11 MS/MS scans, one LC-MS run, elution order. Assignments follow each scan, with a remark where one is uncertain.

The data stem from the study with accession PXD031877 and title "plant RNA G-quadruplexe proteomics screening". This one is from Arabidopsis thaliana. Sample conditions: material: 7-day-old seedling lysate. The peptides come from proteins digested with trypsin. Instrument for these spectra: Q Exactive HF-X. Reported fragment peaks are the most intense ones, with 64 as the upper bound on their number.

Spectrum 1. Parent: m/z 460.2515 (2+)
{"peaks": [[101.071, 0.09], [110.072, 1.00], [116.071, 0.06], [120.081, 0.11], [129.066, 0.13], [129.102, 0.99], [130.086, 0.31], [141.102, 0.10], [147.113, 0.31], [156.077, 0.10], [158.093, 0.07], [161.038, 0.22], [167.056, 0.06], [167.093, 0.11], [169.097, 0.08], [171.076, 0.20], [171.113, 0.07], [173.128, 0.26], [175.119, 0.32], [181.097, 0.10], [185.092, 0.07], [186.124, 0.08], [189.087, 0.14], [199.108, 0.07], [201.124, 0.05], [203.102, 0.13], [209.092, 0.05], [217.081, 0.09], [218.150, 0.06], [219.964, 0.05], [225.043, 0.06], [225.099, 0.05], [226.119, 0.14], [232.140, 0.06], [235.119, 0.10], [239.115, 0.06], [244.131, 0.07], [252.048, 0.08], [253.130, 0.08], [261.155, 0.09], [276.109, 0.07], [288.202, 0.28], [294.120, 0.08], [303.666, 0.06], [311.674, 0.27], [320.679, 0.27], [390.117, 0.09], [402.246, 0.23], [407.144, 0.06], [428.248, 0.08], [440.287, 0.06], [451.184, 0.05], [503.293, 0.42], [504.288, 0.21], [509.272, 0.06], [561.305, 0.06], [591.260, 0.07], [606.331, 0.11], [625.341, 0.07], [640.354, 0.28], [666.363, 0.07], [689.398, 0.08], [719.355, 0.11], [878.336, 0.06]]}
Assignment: TEK(+57.02)PM(+15.99)LK
Confidence: 0.20
Not ruled out: (+57.02)-TEKPM(+15.99)LK [0.15]; something else [0.65]
Peak identities (best match):
129.102: y1-H2O
130.086: y1-NH3
147.113: y1
203.102: a2
244.131: y4-NH3++
428.248: precursor-CH4SO++
440.287: y4-CH4SO
504.288: y4
689.398: y5

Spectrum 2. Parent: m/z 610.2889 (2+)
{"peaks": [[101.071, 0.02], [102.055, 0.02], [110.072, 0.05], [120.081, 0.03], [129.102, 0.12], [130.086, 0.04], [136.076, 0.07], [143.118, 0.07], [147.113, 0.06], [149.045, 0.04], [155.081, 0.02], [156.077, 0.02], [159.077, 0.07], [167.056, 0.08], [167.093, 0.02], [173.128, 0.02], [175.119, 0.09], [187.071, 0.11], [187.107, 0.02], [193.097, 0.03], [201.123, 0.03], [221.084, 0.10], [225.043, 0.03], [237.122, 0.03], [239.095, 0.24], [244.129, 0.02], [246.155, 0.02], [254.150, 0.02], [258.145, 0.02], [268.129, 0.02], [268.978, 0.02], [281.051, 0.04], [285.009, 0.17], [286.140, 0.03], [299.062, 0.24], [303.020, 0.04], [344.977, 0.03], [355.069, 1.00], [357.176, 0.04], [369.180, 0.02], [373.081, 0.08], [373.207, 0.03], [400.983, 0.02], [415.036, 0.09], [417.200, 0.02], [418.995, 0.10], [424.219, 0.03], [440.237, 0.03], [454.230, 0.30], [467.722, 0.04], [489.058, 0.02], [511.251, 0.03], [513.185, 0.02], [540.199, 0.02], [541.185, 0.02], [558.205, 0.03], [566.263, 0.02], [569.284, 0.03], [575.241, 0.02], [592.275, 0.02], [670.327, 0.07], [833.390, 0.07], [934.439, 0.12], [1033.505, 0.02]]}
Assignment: DAVTYTEH(+57.02)AR
Confidence: 0.75
Not ruled out: something else [0.25]
Peak identities:
102.055: imm(E)
110.072: imm(H)
136.076: imm(Y)
159.077: a2
175.119: y1
187.071: b2
246.155: y2
258.145: a3
268.129: b3-H2O
286.140: b3
369.180: b4-H2O
417.200: y6++
440.237: y3
467.722: y7++
569.284: y4
670.327: y5
833.390: y6
934.439: y7
1033.505: y8

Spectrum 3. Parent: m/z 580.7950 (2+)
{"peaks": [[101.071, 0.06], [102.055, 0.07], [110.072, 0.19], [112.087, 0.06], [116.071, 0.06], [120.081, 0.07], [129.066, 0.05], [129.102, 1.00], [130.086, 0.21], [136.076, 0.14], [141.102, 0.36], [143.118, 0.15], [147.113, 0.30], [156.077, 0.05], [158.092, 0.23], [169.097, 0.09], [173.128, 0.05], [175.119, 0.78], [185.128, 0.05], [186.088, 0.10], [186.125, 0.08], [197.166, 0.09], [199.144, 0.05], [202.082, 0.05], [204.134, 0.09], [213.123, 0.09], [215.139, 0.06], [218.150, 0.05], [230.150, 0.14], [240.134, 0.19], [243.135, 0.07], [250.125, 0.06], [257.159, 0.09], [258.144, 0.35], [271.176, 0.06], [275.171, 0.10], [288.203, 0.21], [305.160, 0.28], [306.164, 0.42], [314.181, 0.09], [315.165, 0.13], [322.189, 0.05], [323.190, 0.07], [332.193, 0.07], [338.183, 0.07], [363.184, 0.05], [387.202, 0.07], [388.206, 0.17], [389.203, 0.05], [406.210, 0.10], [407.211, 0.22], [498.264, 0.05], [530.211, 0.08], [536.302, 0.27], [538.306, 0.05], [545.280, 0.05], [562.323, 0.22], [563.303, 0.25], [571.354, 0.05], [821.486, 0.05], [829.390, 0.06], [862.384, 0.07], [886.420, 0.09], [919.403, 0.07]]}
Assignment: K(+57.02)LEIDDDQK
Confidence: 0.15
Not ruled out: (+57.02)-KLEIDDDQK [0.15]; something else [0.70]
Peak identities (best match):
101.071: imm(Q)
102.055: imm(E)
129.102: y1-H2O
130.086: y1-NH3
147.113: y1
258.144: y2-NH3
271.176: b4++
275.171: y2
862.384: y7
886.420: b7

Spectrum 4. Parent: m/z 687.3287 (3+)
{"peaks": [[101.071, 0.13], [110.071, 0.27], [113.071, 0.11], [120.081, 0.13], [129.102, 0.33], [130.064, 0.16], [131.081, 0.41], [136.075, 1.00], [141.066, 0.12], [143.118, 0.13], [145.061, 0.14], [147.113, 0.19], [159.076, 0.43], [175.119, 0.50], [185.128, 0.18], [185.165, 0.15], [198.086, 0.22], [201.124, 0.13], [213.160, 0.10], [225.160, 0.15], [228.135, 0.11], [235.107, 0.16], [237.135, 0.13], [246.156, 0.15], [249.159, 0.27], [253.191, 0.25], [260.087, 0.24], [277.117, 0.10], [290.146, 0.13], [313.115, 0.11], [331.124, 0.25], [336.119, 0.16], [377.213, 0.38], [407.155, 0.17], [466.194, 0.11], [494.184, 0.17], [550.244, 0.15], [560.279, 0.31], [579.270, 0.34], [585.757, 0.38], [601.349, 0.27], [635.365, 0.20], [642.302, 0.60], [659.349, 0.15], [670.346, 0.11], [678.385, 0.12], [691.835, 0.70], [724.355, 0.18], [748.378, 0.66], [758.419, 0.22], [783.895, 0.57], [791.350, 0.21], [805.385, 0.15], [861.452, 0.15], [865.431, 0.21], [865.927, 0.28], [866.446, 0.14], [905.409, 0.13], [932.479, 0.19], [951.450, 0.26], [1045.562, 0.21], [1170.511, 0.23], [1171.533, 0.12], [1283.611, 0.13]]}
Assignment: ASGDYAIVIAH(+57.02)NPDSDTTR
Confidence: 0.75
Not ruled out: something else [0.25]
Peak identities:
110.071: imm(H)
131.081: a2
136.075: imm(Y)
141.066: b2-H2O
145.061: int(SG)
159.076: b2
175.119: y1
185.128: int(AI)
185.165: int(IV-CO)
198.086: b3-H2O
213.160: int(IV)
235.107: int(YA)
260.087: int(SGD)
313.115: b4-H2O
331.124: b4
336.119: int(GDY)
377.213: y3
407.155: int(GDYA)
466.194: a5
494.184: b5
550.244: y9++
579.270: y5
585.757: y10++
642.302: y11++
691.835: y12++
748.378: y13++
783.895: y14++
791.350: y7
865.431: y15++
865.927: y15++ 13C
951.450: y17++
1170.511: y10

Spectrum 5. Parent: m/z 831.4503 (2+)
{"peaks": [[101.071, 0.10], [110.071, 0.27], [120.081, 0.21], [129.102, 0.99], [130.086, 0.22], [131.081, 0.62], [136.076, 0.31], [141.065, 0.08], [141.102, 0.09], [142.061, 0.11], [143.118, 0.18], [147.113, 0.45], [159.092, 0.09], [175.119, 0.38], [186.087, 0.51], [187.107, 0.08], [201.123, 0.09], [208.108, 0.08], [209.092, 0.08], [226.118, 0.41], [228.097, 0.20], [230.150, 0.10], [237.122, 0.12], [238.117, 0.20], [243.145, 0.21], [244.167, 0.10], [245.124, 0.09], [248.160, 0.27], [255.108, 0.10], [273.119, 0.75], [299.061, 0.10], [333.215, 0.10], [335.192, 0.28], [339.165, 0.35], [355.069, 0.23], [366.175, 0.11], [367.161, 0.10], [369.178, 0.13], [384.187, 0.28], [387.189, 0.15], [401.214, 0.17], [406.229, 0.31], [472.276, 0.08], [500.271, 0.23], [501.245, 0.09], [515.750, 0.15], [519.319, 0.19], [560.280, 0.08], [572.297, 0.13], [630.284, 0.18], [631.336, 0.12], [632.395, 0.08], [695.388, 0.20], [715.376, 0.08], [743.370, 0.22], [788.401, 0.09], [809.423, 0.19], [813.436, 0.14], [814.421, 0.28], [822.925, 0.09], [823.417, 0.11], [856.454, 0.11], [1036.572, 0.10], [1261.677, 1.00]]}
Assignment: (+57.02)-TNKPQFQEIIASTK
Confidence: 0.65
Not ruled out: something else [0.35]
Peak identities:
101.071: imm(Q)
120.081: imm(F)
129.102: y1-H2O
130.086: y1-NH3
131.081: a1
147.113: y1
226.118: int(PQ)
230.150: y2-H2O
243.145: int(NK)
245.124: a2
248.160: y2
255.108: b2-H2O
273.119: b2
335.192: y3
384.187: b3-NH3
401.214: b3
406.229: y4
501.245: int(PQFQ)
515.750: b8++
572.297: b9++
630.284: int(PQFQE)
631.336: y11++
632.395: y6
695.388: y12++
743.370: int(PQFQEI)
822.925: precursor-NH3++
1036.572: y9
1261.677: y11

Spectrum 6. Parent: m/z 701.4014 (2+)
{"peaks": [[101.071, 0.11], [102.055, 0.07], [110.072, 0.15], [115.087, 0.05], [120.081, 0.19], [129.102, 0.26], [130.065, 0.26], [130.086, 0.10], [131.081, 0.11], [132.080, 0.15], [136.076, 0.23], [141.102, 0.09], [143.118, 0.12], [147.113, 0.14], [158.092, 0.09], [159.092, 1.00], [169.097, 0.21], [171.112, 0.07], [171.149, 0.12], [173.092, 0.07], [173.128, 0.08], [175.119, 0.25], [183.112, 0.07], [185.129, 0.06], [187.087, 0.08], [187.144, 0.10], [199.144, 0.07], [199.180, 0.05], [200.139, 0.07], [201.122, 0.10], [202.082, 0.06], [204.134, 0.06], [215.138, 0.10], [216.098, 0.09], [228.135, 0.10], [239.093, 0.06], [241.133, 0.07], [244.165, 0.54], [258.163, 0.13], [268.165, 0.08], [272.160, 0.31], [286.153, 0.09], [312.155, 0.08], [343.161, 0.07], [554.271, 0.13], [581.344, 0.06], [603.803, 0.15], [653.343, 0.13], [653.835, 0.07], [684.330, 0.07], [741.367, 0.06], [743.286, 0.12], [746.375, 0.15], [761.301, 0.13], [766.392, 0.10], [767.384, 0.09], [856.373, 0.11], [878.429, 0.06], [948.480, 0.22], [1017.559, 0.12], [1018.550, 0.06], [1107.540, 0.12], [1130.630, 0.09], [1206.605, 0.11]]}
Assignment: (+57.02)-TLIAEAAAVSTVAK
Confidence: 0.30
Not ruled out: something else [0.70]
Peak identities:
102.055: imm(E)
129.102: y1-H2O
130.086: y1-NH3
131.081: a1
147.113: y1
200.139: y2-H2O
201.122: y2-NH3
244.165: a2
272.160: b2
1017.559: y11
1130.630: y12

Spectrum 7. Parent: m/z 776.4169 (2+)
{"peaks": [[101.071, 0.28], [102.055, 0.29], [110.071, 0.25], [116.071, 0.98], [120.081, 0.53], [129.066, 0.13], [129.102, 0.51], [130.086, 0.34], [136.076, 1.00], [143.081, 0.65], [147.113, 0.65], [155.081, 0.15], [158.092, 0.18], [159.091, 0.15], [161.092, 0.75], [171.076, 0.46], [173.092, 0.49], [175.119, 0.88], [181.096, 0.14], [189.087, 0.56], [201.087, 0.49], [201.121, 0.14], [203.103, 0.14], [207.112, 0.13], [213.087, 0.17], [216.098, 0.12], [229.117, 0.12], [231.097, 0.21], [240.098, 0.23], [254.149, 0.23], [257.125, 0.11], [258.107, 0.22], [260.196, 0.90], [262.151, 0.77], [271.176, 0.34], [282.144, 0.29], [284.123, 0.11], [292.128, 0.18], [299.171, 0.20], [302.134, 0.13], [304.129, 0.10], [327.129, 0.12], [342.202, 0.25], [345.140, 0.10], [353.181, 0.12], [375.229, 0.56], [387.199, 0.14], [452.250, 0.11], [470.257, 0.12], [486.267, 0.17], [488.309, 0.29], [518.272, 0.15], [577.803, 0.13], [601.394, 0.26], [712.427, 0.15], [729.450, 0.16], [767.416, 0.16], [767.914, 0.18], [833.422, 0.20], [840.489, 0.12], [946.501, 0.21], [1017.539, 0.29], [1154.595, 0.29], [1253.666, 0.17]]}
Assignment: no confident match

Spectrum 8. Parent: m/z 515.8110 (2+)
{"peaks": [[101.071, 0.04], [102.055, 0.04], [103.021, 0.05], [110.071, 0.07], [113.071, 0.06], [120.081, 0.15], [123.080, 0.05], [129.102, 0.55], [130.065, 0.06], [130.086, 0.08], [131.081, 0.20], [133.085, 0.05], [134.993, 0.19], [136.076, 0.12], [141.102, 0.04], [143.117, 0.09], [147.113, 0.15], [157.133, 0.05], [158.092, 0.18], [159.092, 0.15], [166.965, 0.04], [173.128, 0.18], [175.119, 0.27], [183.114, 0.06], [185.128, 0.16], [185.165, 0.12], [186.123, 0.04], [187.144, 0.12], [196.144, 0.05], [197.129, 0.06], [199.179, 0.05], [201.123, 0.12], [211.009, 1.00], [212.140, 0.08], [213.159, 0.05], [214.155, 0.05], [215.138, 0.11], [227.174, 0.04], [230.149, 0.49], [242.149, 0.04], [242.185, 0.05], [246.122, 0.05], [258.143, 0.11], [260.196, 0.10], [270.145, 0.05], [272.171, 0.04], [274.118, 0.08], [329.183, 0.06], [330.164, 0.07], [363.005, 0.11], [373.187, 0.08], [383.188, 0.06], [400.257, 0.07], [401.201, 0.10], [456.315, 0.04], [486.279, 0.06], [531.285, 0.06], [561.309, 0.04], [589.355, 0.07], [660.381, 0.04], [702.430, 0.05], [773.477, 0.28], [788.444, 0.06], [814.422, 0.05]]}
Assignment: (+57.02)-TVAISEILK
Confidence: 0.65
Not ruled out: something else [0.35]
Peak identities:
102.055: imm(E)
129.102: y1-H2O
130.086: y1-NH3
131.081: a1
147.113: y1
230.149: a2
242.185: y2-H2O
258.143: b2
260.196: y2
329.183: b3
330.164: int(ISE)
401.201: int(AISE)
589.355: y5
702.430: y6
773.477: y7

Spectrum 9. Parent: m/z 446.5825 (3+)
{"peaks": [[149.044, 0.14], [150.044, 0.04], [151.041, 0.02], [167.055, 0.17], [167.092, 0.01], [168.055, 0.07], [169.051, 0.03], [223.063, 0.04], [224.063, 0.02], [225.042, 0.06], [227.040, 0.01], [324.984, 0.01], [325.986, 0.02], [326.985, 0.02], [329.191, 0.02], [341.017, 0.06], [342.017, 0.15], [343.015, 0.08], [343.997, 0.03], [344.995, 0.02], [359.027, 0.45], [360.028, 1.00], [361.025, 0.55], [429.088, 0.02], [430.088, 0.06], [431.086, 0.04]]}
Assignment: no reliable match

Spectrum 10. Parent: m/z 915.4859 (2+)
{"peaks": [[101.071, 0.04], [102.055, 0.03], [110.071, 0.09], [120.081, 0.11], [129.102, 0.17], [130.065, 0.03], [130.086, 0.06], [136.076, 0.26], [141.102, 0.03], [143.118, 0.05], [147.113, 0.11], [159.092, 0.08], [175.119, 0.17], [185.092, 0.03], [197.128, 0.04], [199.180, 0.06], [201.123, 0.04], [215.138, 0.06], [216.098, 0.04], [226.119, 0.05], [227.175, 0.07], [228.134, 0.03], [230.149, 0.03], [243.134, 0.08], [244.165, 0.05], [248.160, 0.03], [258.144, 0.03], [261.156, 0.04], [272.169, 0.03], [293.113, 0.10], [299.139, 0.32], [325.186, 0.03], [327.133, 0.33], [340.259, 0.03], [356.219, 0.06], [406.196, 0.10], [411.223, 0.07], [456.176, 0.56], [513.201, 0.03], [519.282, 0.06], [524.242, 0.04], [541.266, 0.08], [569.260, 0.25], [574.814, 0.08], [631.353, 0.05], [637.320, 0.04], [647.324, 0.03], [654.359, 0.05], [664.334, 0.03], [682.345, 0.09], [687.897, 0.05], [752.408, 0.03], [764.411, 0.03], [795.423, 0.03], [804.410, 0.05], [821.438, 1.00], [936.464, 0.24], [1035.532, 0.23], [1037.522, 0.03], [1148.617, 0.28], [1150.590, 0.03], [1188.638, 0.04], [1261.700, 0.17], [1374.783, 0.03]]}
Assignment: YYEIILVDPAH(+57.02)NAVR
Confidence: 0.65
Not ruled out: something else [0.35]
Peak identities:
102.055: imm(E)
110.071: imm(H)
136.076: imm(Y)
175.119: y1
199.180: int(II-CO)
215.138: int(EI-CO)
227.175: int(II)
243.134: int(EI)
293.113: int(YE)
299.139: a2
327.133: b2
340.259: int(IIL)
356.219: int(EII)
406.196: int(YEI)
411.223: y7++
456.176: b3
519.282: int(YEII)
541.266: a4
569.260: b4
574.814: y10++
631.353: y11++
647.324: int(PAH(+57.02)NAV)
664.334: b5-H2O
682.345: b5
687.897: y12++
795.423: b6
804.410: y7-NH3
821.438: y7
936.464: y8
1035.532: y9
1148.617: y10
1261.700: y11
1374.783: y12

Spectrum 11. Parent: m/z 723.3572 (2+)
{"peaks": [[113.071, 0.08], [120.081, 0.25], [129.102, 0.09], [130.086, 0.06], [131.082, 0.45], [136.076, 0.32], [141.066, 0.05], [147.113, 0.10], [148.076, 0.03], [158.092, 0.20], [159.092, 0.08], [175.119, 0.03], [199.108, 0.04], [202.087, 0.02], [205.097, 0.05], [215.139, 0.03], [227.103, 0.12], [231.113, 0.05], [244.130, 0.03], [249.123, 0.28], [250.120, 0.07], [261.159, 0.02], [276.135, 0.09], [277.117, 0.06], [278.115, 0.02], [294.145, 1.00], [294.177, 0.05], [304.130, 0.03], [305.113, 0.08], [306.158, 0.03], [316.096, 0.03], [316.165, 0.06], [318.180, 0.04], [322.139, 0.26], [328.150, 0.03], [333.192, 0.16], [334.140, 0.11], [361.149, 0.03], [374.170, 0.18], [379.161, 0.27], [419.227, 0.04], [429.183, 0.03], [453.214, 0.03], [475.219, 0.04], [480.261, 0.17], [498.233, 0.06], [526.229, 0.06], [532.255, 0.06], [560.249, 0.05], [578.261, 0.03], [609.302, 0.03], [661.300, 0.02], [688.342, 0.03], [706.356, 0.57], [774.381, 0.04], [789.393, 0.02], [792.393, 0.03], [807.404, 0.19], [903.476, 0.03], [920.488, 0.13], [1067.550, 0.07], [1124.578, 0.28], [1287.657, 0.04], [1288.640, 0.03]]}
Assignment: (+57.02)-TYGFLTPEFWK
Confidence: 0.70
Not ruled out: something else [0.30]
Peak identities:
120.081: imm(F)
129.102: y1-H2O
130.086: y1-NH3
131.082: a1
136.076: imm(Y)
147.113: y1
159.092: imm(W)
199.108: int(TP)
205.097: int(GF)
215.139: int(LT)
227.103: int(PE)
249.123: int(EF-CO)
261.159: int(FL)
277.117: int(EF)
294.145: a2
304.130: b2-H2O
316.165: y2-NH3
318.180: int(GFL)
322.139: b2
328.150: int(TPE)
333.192: y2
361.149: b3-H2O
374.170: int(PEF)
379.161: b3
419.227: int(GFLT)
475.219: int(TPEF)
480.261: y3
498.233: a4
526.229: b4
560.249: int(PEFW)
609.302: y4
688.342: y5-H2O
706.356: y5
789.393: y6-H2O
807.404: y6
920.488: y7
1067.550: y8
1124.578: y9